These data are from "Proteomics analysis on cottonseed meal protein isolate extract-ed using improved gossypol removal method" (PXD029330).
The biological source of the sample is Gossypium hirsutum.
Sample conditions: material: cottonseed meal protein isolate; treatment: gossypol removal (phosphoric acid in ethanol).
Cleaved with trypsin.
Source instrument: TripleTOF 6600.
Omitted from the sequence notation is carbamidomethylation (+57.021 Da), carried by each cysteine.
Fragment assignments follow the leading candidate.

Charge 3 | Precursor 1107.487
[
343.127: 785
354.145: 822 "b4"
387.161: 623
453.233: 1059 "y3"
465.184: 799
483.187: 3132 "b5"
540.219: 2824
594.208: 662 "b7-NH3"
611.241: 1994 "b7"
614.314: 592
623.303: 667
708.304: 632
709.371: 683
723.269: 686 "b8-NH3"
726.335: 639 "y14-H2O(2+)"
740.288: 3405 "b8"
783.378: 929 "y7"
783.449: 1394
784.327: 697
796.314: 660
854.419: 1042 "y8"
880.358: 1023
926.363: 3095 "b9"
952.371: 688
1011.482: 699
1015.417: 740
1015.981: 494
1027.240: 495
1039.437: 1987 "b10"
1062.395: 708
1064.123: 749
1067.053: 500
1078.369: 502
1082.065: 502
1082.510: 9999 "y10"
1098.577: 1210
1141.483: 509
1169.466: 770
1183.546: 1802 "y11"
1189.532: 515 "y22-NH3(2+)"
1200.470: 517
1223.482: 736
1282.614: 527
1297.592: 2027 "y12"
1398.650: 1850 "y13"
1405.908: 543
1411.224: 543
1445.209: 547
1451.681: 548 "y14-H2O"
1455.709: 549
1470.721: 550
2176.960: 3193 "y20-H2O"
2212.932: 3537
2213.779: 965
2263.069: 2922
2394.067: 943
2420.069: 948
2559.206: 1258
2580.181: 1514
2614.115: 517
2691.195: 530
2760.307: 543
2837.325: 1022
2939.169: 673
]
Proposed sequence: [Gln->pyro-Glu]-QAGNEGAEWISFFTNSEATNTPMAGSVSFMR
Reliability: 0.90
Matched intensity: 50% | Backbone bonds with an ion: 13 of 30 | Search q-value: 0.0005 | Order taken from the database: Q1-N4, G6-A7, S11-A18, P22-M23, G25-S28, F29-R31